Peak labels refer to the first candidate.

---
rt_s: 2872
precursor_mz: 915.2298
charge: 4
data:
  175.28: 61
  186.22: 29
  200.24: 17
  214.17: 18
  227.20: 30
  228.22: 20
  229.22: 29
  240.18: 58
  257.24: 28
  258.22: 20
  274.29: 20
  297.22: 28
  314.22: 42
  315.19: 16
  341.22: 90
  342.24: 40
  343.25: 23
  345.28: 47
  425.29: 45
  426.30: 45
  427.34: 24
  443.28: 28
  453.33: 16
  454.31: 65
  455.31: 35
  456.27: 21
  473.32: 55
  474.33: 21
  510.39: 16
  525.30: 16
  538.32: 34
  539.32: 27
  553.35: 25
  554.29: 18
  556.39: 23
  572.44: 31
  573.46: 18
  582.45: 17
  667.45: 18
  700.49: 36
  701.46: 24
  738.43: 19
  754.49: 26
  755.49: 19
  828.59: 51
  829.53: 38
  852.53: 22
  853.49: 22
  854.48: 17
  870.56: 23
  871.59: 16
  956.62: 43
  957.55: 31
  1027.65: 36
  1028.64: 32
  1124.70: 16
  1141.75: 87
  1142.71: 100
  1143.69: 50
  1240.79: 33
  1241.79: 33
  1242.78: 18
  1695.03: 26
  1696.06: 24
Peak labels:
ion	m/z
y1	175.28
b2-H2O	240.18
y2-NH3	257.24
y2	274.29
b3-H2O	297.22
y3	345.28
b4-H2O	425.29
b4	443.28
y4	473.32
y4+i	474.33
b5-H2O	538.32
b5	556.39
y5	572.44
y6	700.49
b7-NH3	754.49
y7	828.59
b8-H2O	852.53
b8-NH3	853.49
b8	870.56
b8+i	871.59
y8	956.62
y8+i	957.55
y9	1027.65
y20²⁺ or y10-NH3	1124.70
y10	1141.75
y11	1240.79
Peptide call: EQGQISQVGGGIQQNVEVLPENLVNAQQQVQAVR
Confidence in the match: firm
Chemical formula: C154H257N49O54; Theoretical neutral mass: 3656.8870 Da; Explained intensity: 45%; Backbone bonds with an ion: 14 of 33; Order not fixed by the main ion series: E1-Q4, S6-V8, G9-L23

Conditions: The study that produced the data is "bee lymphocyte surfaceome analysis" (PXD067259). Sampled organism(s): Apis mellifera. Sample details: material: hemocytes; extract: cell-surface tryptic shaving peptides. The peptides result from digestion with trypsin. The fragmentation method was HCD, and the measurements were made on Orbitrap Exploris 240. Fragment masses are of low resolution, good to about 0.5 m/z.